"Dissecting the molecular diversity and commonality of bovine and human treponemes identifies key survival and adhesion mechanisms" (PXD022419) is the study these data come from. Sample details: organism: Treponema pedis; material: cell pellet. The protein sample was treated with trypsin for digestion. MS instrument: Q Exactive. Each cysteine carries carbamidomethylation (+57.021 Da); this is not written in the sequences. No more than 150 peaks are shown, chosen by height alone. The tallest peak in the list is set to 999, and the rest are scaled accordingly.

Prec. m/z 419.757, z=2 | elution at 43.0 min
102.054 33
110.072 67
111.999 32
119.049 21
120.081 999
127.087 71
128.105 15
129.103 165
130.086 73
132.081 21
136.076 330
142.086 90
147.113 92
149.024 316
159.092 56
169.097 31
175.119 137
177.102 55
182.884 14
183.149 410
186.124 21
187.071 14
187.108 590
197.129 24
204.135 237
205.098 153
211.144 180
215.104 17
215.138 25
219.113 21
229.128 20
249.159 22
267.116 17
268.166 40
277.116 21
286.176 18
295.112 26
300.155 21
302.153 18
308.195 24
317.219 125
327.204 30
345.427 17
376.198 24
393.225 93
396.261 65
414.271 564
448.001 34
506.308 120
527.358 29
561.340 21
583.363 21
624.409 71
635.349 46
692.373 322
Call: DVPLPLGK, 99%
PTMs: none
Calculated mass: 837.4960 Da
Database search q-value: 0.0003
Neutral mass: 837.499 Da
Residues the ladder does not order: D1-V2
Annotation:
y1-18 129.103
y1-17 130.086
y1 147.113
y2-18 186.124
a2 187.108
y2 204.135
b2 215.104
internal PLG 268.166
internal PLP 308.195
y3 317.219
y4-18 396.261
y4 414.271
y5 527.358
y6 624.409
Likely co-fragmented peptide: FGEIFAR, 2+, precursor 420.23. Ions: y1 175.119, b2 205.098, y3 393.225, y4 506.308, y5 635.349, y6 692.373